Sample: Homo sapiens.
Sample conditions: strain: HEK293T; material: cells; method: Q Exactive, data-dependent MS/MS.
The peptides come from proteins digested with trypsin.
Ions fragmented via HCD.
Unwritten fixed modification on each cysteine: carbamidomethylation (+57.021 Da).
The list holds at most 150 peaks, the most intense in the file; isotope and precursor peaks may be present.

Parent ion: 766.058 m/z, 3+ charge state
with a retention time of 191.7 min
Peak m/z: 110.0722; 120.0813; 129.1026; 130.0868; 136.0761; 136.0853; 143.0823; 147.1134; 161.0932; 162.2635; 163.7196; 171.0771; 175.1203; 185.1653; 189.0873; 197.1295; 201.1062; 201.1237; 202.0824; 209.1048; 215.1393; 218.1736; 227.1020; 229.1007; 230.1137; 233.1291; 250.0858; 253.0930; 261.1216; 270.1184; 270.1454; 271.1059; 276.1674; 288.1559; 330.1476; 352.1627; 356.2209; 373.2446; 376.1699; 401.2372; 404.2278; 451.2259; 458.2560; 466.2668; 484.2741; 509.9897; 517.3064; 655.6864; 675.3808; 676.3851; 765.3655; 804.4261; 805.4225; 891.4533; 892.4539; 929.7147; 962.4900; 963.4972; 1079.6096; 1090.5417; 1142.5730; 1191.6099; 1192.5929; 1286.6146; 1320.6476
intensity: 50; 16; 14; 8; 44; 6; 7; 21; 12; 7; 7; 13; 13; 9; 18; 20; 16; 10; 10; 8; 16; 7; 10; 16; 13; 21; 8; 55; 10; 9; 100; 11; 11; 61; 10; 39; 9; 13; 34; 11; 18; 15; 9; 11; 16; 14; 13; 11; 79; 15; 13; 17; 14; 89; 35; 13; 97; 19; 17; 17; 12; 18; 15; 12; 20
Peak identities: y1 +R = 175.1203 | y2 +T = 276.1674 | y3 +Q = 404.2278 | y4 +L = 517.3064 | y6 +GT = 675.3808 | y7 +Q(deam) = 804.4261 | y8 +S = 891.4533 | y9 +A = 962.4900 | y10 +Q = 1090.5417 | y11 +T = 1191.6099 | y12 +E = 1320.6476 | b2 +ST = 189.0873 | b3 +V = 288.1559 | b4 +L = 401.2372 | b2-H2O = 171.0771 | b3-H2O = 270.1454 | b5-H2O = 484.2741 | a2 = 161.0932 | a4 = 373.2446 | internal LT-H2O = 197.1295 | internal PM-CO = 201.1062 | internal TV = 201.1237 | internal LT = 215.1393 | internal PM = 229.1007 | internal TQ = 230.1137 | internal TPM = 330.1476 | internal PMF = 376.1699 | imm(F) = 120.0813 | y6 isotope = 676.3851 | y7 isotope = 805.4225 | y8 isotope = 892.4539 | y9 isotope = 963.4972
ID: STVLTPMFVETQASQ(deam)GTLQTR
Confidence: very strong, 99%
Chemical formula: C98H162N26O35S | Monoisotopic mass: 2295.1417 Da | Share of listed intensity explained: 63% | Bond coverage: 14 of 20 | Taxon: Homo sapiens | Measured neutral mass: 2295.152 Da